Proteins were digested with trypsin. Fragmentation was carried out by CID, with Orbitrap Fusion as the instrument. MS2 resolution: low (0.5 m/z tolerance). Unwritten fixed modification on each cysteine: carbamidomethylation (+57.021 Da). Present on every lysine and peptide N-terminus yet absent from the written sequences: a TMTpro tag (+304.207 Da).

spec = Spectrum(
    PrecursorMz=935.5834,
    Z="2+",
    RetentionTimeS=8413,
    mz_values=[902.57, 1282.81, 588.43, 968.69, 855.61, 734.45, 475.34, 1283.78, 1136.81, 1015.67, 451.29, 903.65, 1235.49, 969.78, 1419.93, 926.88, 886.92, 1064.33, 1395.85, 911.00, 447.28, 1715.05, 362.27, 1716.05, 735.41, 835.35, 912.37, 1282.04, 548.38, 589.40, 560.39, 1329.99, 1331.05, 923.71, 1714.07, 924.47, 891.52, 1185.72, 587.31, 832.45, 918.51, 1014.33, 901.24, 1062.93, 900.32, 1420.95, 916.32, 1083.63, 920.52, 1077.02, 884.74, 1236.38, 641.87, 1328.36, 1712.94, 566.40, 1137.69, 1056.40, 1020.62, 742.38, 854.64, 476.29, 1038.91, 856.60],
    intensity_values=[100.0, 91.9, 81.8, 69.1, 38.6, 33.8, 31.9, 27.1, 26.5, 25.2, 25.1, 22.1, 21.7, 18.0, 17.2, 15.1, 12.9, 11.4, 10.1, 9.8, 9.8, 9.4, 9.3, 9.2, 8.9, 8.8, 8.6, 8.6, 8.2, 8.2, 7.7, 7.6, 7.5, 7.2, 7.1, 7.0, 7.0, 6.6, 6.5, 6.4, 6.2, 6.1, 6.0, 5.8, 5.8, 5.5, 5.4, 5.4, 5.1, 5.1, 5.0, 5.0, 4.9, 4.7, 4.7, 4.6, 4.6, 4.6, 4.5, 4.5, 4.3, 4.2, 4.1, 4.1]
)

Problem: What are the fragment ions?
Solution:
y1 +K: 451.29
y2 +D: 566.40
y4 +PA: 734.45
y6 +PA: 902.57
y7 +L: 1015.67
y9 +GL: 1185.72
y10 +P: 1282.81
y10²⁺: 641.87
y11 +L: 1395.85
b1 +G: 362.27
b2 +L: 475.34
b3 +L: 588.43
b5 +PG: 742.38
b6 +L: 855.61
b7 +L: 968.69
b9 +PA: 1136.81
b12 +PAD: 1419.93
y2-H2O: 548.38
a2: 447.28
a3: 560.39
parent-H2O²⁺: 926.88
b2 M+1: 476.29
b3 M+1: 589.40
y4 M+1: 735.41
b6 M+1: 856.60
y6 M+1: 903.65
b7 M+1: 969.78
b9 M+1: 1137.69
y10 M+1: 1283.78
b12 M+1: 1420.95

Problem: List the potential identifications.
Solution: GLLPGLLPAPADK
Conf.: near certain, 99%

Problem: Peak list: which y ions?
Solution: y1, y2, y4, y6, y7, y9, y10 and y11.